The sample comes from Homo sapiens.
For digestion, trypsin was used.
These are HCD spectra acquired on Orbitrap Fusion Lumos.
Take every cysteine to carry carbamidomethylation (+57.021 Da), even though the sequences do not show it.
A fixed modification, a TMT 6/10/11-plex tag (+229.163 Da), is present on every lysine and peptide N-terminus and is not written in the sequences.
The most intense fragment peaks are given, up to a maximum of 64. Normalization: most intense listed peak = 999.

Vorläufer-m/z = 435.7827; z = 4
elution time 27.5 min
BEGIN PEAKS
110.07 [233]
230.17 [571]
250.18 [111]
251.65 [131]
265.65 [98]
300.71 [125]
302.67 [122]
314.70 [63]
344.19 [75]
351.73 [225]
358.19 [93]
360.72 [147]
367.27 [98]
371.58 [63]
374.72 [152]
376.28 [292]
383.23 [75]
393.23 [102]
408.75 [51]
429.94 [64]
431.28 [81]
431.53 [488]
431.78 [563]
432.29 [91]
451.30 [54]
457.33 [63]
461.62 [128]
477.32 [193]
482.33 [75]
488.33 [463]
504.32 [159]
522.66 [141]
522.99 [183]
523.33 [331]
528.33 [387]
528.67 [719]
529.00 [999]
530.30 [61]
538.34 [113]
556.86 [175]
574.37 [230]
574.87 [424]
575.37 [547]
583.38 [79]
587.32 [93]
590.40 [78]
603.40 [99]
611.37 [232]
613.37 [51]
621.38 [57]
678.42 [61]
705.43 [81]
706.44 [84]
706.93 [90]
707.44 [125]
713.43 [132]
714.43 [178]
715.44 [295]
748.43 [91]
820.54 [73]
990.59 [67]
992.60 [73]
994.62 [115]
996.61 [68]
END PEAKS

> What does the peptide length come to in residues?
A total of 8 residues.

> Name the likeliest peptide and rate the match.
IREHLEKK (confidence 99%)

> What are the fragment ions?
[(110.07, "imm. H"), (230.17, "intact tag"), (250.18, "b2++"), (314.70, "b3++"), (367.27, "y2++"), (371.58, "y5+++"), (374.72, "b4-NH3++"), (376.28, "y1"), (383.23, "b4++"), (431.28, "p-H2O++++"), (431.53, "p-NH3++++"), (482.33, "b2-NH3"), (488.33, "y4++"), (556.86, "y5++"), (611.37, "b3-NH3"), (621.38, "y6++"), (748.43, "b4-NH3")]